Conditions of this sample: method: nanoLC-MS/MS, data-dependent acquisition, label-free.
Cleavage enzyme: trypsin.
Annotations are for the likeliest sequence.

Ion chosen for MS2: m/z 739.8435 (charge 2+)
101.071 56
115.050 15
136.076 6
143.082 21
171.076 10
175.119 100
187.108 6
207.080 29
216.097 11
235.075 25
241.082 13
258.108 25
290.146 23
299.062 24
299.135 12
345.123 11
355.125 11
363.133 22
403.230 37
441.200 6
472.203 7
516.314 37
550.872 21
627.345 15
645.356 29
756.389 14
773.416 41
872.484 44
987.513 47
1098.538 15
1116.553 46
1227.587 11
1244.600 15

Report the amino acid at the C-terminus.
Residue: arginine (R).

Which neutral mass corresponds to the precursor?
The calculation (m/z − 1.00728) × 2 returns 1477.672 Da.

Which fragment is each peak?
175.12: y1+
101.07: immonium Q
987.51: y8+
1116.55: y9+
872.48: y7+
773.42: y6+
403.23: y3+
516.31: y4+
207.08: a2+
645.36: y5+
258.11: internal-QE
235.08: b2+
290.15: y2+
363.13: b3+
1098.54: y9-H2O+
627.35: y5-H2O+
756.39: y6-NH3+
299.14: b3-CH4SO+
1227.59: y10-NH3+
216.10: internal-SQ
345.12: b3-H2O+
171.08: b2-CH4SO+
472.20: internal-QEDV

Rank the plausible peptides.
M[Oxidation]SQEDVQELLDR
Estimated confidence: 0.99
Other contenders: none

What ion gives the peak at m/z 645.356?
Ion y5+ is the peak at m/z 645.356: the last 5 residues (ELLDR), charge 1+.

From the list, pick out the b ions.
b2 and b3.

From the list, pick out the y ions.
y1, y2, y3, y4, y5, y6, y7, y8 and y9.